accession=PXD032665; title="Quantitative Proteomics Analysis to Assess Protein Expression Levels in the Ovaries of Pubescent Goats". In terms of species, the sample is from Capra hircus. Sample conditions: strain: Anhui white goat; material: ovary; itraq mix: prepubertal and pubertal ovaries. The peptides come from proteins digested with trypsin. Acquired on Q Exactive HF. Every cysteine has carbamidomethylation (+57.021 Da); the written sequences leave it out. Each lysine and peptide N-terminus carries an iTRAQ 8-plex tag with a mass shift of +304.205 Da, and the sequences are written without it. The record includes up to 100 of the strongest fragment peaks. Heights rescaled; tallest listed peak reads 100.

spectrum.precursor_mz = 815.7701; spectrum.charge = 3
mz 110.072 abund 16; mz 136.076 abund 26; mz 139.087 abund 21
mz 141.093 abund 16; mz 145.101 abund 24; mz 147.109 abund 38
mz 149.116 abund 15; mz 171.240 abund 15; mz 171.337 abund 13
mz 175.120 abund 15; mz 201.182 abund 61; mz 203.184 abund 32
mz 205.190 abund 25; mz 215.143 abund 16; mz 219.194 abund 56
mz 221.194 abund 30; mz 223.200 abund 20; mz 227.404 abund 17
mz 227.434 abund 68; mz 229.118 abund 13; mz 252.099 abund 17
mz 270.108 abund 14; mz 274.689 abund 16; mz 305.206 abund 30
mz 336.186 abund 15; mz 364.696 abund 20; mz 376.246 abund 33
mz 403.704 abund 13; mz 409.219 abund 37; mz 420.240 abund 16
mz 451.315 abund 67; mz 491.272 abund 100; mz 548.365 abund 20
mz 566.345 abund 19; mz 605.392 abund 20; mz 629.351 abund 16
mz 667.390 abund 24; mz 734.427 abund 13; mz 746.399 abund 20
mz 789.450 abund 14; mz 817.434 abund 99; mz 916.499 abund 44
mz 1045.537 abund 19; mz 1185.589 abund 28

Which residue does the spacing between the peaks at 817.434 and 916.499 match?
The spacing comes out at 99.065. That corresponds to valine (V), residue mass 99.068.

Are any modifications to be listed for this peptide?
No.

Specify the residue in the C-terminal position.
Lysine (K).

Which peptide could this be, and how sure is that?
ADPTGAVEGTVIESFTDK
ID confidence: confident, 99%

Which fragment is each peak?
{"376.25": "b1", "451.32": "y1", "491.27": "b2", "566.35": "y2", "667.39": "y3", "746.40": "b5", "817.43": "b6", "916.50": "b7", "1045.54": "b8", "1185.59": "b10-H2O"}

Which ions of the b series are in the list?
b1, b2, b5, b6, b7 and b8.